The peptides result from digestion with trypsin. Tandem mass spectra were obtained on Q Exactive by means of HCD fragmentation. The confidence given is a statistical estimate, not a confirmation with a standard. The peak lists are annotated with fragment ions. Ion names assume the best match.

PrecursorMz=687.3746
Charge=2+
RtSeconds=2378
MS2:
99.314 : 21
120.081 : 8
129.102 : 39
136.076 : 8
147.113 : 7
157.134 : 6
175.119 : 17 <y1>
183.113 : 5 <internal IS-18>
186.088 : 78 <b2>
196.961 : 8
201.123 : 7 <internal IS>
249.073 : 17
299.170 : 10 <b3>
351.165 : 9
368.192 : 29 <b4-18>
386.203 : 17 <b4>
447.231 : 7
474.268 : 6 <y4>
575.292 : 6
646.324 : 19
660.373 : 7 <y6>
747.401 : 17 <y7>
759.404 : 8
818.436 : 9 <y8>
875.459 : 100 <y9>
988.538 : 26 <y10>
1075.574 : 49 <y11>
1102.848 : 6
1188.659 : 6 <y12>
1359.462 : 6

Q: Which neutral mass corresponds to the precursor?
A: 1372.735 Da, i.e. (m/z − 1.00728) × 2.

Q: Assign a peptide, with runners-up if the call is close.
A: ANISIGASSVIADR
Match probability: 0.99